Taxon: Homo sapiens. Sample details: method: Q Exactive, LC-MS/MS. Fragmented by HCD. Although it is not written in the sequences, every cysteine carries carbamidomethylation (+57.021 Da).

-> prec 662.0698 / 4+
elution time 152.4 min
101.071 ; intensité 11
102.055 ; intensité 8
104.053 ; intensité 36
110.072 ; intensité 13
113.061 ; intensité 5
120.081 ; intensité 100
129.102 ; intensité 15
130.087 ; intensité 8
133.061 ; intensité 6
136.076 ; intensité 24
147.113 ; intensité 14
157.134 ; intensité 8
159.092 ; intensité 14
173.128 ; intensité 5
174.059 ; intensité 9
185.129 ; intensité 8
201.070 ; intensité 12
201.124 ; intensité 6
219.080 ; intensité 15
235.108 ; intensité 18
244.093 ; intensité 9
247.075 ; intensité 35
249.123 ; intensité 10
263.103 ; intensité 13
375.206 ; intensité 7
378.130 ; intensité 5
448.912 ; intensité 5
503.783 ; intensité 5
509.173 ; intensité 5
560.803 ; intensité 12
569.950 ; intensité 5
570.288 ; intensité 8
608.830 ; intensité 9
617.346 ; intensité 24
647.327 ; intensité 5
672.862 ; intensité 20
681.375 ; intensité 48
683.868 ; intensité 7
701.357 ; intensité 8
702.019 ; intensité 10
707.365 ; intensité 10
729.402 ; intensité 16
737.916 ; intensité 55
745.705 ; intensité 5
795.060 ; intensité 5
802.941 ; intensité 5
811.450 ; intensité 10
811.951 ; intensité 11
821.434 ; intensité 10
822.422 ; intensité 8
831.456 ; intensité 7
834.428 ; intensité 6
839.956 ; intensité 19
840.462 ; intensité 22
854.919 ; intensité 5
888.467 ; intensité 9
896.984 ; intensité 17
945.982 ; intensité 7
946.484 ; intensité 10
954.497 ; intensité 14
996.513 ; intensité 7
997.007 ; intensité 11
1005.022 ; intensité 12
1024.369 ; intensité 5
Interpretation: MDFDQTDNGFLQLNHVRVPREN
Reliability: 0.99
Mods: none
Elemental formula: C113H173N35O37S
Calculated monoisotopic mass: 2644.2452 Da
Precursor error: +1.8 ppm
Backbone bonds with an ion: 13 of 21
Organism: Homo sapiens
Stretches of unproven order: M1-D2, F3-D4, H15-E21
Matched peaks:
* 120.08 = F immonium
* 737.92 = y12²⁺
* 681.38 = y11²⁺
* 104.05 = M immonium
* 247.08 = b2
* 617.35 = y10²⁺
* 840.46 = y14²⁺ iso1
* 672.86 = y11-NH3²⁺
* 839.96 = y14²⁺
* 235.11 = internal DF-CO
* 896.98 = y15²⁺
* 729.40 = y12-NH3²⁺
* 219.08 = a2
* 954.50 = y16²⁺
* 110.07 = H immonium
* 263.10 = internal DF
* 1005.02 = y17²⁺
* 560.80 = y9²⁺
* 101.07 = Q immonium
* 997.01 = y17-NH3²⁺ iso1
* 811.95 = y13²⁺ iso1
* 946.48 = y16-NH3²⁺ iso1
* 811.45 = y13²⁺
* 888.47 = y15-NH3²⁺
* 244.09 = y2-H2O
* 608.83 = y10-NH3²⁺
* 102.06 = E immonium
* 831.46 = y14-NH3²⁺
* 996.51 = y17-NH3²⁺
* 945.98 = y16-NH3²⁺
* 133.06 = y1
* 509.17 = b4
* 1024.37 = b9
* 378.13 = internal DFD
* 503.78 = y8²⁺
* 802.94 = y13-NH3²⁺